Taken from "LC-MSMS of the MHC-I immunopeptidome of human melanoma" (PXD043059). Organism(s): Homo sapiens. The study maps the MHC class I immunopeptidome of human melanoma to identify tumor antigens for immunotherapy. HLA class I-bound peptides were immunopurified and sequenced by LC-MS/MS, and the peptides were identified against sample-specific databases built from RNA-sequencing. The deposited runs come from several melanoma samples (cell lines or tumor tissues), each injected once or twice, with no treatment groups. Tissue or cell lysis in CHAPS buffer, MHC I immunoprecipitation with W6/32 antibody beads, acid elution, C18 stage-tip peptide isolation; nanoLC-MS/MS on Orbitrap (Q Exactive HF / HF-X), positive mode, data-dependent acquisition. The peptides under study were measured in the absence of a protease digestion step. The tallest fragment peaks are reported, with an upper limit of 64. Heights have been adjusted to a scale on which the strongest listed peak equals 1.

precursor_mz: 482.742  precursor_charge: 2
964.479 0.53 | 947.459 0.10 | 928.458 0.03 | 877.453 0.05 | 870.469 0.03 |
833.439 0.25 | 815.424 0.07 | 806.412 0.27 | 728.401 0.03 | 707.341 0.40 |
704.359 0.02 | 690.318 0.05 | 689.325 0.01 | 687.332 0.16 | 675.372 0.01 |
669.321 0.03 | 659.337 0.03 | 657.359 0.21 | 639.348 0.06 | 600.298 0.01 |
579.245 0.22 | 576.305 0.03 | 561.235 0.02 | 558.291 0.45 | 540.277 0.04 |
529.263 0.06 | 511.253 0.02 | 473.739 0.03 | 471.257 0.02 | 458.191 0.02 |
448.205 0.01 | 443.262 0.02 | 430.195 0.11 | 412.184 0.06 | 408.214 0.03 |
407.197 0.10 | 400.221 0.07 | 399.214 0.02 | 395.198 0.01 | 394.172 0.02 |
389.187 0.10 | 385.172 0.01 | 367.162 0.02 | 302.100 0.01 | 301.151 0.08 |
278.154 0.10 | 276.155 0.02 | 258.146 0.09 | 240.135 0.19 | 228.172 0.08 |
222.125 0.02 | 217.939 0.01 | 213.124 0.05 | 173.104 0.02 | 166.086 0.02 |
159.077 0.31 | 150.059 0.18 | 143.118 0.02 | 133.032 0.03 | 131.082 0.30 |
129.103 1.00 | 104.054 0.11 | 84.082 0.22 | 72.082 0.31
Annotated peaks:
immonium V	72.082
immonium K-NH3	84.082
immonium M	104.054
a(2)+	131.082
y(1)+	150.059
b(2)+	159.077
int(VK)	228.172
b(3)-H2O+	240.135
b(3)+	258.146
y(2)+	278.154
int(KGD)	301.151
int(GDE)	302.100
y(3)-H2O+	389.187
y(7)-NH3++	395.198
b(8)-H2O++	399.214
int(VKGD)	400.221
y(3)+	407.197
b(8)++	408.214
int(KGDE)	430.195
b(5)+	443.262
parent-H2O++	473.739
b(6)-H2O+	540.277
b(6)+	558.291
y(5)-H2O+	561.235
y(5)+	579.245
a(7)+	659.337
b(7)-H2O+	669.321
b(7)+	687.332
y(6)-H2O+	689.325
y(6)-NH3+	690.318
y(6)+	707.341
y(7)+	806.412
b(8)+	815.424
y(8)+	877.453
parent+	964.479
Interpretation: SAVKGDEKM
P(correct): 99%
Modifications: none
Formula: C39H69N11O15S
Calculated monoisotopic mass: 963.4695 Da
Explained intensity: 69%
Source protein: Nuclear inhibitor of protein phosphatase 1 (PPP1R8, Q12972)
Location: 135-143
Measured neutral mass: 963.469 Da
Residues whose order the peaks leave open: none